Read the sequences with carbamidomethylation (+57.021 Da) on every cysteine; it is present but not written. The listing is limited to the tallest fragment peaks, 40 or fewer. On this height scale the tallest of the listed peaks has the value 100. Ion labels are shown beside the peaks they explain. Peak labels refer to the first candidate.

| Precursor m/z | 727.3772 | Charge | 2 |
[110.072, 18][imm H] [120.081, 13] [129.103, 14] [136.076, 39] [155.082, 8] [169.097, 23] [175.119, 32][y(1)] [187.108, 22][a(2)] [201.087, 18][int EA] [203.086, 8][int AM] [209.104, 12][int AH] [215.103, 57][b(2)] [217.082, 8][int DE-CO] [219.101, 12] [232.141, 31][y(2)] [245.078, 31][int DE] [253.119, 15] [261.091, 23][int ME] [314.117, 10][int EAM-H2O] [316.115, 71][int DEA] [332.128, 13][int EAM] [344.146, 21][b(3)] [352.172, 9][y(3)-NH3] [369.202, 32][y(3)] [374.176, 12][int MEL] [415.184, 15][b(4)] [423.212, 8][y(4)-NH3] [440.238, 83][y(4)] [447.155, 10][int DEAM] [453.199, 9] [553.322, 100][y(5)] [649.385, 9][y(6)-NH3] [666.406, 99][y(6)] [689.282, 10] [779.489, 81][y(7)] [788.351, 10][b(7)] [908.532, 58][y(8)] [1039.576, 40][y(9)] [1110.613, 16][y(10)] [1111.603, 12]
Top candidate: VDEAMELIIAHGR, very high
Modifications: none | Chemical formula: C62H104N18O20S | Calculated monoisotopic mass: 1452.7395 Da | Matched intensity: 86% | Protein match: E3 ubiquitin-protein ligase UBR5 (UBR5, O95071) | Residues: 2442-2454

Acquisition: The sample was taken from Homo sapiens. The digestion used trypsin. Peptides were fragmented with HCD.